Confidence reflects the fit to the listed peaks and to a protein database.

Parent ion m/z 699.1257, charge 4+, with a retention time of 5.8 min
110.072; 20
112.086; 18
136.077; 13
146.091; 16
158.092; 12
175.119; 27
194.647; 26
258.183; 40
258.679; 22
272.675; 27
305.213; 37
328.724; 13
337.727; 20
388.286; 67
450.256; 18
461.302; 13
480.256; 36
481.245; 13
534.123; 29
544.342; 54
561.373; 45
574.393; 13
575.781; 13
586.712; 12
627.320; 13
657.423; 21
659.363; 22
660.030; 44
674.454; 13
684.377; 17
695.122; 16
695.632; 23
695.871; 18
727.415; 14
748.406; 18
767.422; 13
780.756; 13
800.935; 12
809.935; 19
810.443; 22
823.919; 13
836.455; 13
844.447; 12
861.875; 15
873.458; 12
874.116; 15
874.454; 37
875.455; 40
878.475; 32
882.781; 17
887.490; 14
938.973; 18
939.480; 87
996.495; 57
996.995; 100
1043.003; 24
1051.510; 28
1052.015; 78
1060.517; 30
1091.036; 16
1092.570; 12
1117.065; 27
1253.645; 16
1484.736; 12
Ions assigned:
112.086 immonium R-NH3
136.077 immonium Y
158.092 y1-NH3
175.119 y1
272.675 b2-NH3^2
305.213 tag ion
328.724 b3-H2O^2
337.727 b3^2
480.256 y4
544.342 b2-NH3
561.373 b2
575.781 y10^2
657.423 b3-NH3
674.454 b3
823.919 y14^2
874.454 y15^2
878.475 b12-NH3^2
938.973 y16^2
996.495 y17^2
996.995 y17^2 iso1
1051.510 y18-H2O^2
1052.015 y18-NH3^2
1060.517 y18^2
1092.570 b16-NH3^2
1117.065 y19^2
First choice: QK[TMTpro]LQDETNLRLEAENNLAAYR (confidence 90%)
Chemical formula: C113[13C]7H198N34[15N]2O40 | Calculated monoisotopic mass: 2792.4742 Da | Matched intensity: 48% | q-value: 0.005 | Protein match: Glial fibrillary acidic protein (GFAP, P14136) | Position in protein: 153-173 | Protein's organism: Homo sapiens | Neutral mass: 2792.474 Da

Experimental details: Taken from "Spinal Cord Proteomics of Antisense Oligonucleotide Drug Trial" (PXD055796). The analysed material came from Homo sapiens. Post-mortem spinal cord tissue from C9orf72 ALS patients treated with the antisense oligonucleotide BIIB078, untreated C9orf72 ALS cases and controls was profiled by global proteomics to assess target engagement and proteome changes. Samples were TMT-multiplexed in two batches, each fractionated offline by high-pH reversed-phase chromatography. Experimental condition: run type: fraction series; material: spinal cord tissue; extract: high-pH reversed-phase peptide fraction; fraction: 54. The protease here was trypsin. Instrument = Orbitrap Astral; fragmentation = HCD.